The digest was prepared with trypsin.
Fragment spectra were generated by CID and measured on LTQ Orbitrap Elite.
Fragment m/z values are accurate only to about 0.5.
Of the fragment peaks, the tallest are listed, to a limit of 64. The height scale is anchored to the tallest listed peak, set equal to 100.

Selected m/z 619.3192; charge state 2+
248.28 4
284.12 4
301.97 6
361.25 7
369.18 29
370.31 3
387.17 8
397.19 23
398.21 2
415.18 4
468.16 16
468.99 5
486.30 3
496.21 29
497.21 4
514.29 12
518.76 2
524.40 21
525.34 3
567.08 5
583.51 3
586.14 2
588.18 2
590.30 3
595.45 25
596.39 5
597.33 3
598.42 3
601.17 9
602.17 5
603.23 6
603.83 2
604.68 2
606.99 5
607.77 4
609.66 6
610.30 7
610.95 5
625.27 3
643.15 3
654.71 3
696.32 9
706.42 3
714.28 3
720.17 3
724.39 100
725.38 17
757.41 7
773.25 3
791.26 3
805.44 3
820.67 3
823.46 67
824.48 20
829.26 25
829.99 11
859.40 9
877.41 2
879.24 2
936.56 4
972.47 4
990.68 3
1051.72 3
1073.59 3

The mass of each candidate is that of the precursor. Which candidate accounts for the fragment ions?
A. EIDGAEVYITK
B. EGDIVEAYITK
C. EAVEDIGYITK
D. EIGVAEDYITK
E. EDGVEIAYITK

Best fit: B
Matched b and y fragment ions: 9 for A, 16 for B, 6 for C, 6 for D and 12 for E.

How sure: almost certain, 99%
Peaks accounted for:
248.28  y2
361.25  y3
524.40  y4
595.45  y5
724.39  y6
823.46  y7
936.56  y8
415.18  b4
514.29  b5
714.28  b7
877.41  b8
706.42  y6-H2O
805.44  y7-H2O
284.12  b3-H2O
397.19  b4-H2O
496.21  b5-H2O
625.27  b6-H2O
696.32  b7-H2O
859.40  b8-H2O
972.47  b9-H2O
1073.59  b10-H2O
387.17  a4
486.30  a5
398.21  b4-H2O 13C
497.21  b5-H2O 13C
525.34  y4 13C
596.39  y5 13C
725.38  y6 13C
824.48  y7 13C